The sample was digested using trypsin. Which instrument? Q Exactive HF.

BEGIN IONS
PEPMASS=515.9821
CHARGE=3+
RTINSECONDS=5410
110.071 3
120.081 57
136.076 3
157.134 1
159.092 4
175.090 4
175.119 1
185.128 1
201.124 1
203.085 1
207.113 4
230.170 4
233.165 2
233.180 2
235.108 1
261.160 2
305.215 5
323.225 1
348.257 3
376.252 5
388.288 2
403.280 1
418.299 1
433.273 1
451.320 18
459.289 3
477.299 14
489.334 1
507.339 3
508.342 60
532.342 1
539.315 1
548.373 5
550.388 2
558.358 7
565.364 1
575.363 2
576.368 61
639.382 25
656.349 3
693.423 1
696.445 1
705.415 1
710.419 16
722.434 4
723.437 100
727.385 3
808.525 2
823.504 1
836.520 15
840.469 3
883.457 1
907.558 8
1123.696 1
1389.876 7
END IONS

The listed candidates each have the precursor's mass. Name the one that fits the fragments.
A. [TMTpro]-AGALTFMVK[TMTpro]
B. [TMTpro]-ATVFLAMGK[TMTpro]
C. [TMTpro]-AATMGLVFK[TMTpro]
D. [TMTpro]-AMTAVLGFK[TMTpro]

(B)
Totals of matched b and y ions: 4 for A, 11 for B, 2 for C and 2 for D.

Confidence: high
Explained peaks: 120.081 -> immonium F | 157.134 -> LA-CO internal | 175.090 -> AM-CO internal | 185.128 -> LA internal | 201.124 -> TV internal | 203.085 -> AM internal | 233.165 -> FL-CO internal | 261.160 -> FL internal | 305.215 -> intact tag | 348.257 -> a1 | 376.252 -> b1 | 451.320 -> y1 | 459.289 -> b2-H2O | 477.299 -> b2 | 508.342 -> y2 | 548.373 -> a3 | 558.358 -> b3-H2O | 576.368 -> b3 | 639.382 -> y3 | 710.419 -> y4 | 723.437 -> b4 | 808.525 -> a5 | 823.504 -> y5 | 836.520 -> b5 | 907.558 -> b6